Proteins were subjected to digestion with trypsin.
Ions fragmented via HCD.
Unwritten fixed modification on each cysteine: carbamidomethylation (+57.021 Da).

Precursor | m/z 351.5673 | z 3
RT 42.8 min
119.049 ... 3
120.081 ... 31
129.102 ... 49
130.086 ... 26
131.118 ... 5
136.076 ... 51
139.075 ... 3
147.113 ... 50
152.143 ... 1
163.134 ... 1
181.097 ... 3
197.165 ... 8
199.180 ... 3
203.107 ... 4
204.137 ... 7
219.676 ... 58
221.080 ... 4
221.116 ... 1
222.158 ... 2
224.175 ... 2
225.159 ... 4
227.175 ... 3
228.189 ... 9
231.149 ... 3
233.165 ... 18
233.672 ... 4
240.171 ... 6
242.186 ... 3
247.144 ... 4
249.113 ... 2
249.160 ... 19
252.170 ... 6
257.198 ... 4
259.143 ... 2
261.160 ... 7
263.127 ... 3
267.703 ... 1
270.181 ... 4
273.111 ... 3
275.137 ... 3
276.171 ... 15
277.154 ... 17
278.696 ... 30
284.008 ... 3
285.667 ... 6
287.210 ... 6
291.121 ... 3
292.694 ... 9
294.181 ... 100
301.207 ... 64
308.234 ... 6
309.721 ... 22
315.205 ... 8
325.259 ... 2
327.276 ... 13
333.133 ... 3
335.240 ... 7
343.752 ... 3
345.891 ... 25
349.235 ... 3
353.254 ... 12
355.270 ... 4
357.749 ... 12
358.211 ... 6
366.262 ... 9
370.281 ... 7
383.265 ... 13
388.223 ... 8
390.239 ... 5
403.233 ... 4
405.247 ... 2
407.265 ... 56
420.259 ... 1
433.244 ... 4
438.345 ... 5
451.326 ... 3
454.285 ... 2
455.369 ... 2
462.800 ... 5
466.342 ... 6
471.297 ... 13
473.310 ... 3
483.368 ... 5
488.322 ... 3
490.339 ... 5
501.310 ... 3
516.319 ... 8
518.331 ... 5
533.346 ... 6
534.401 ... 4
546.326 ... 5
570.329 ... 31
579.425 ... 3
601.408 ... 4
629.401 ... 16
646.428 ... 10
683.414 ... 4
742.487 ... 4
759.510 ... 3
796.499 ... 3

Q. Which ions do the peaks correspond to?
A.
  147.113 y1
  294.181 y2
  407.265 y3
  204.137 y3^2
  570.329 y4
  285.667 y4^2
  683.414 y5
  796.499 y6
  462.800 y7^2
  257.198 b2
  129.102 b2^2
  370.281 b3
  483.368 b4
  242.186 b4^2
  646.428 b5
  759.510 b6
  130.086 y1-NH3
  276.171 y2-H2O
  277.154 y2-NH3
  390.239 y3-NH3
  454.285 y7-NH3^2
  240.171 b2-NH3
  353.254 b3-NH3
  466.342 b4-NH3
  233.672 b4-NH3^2
  629.401 b5-NH3
  315.205 b5-NH3^2
  742.487 b6-NH3
  455.369 a4
  345.891 prec-NH3^3
  199.180 int LL-CO
  227.175 int LL
  233.165 int IF-CO
  261.160 int IF
  355.270 int KLL
  518.331 int KLLY
  120.081 imm. F
  136.076 imm. Y

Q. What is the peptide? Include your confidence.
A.
#1 KKLLYIFK (high)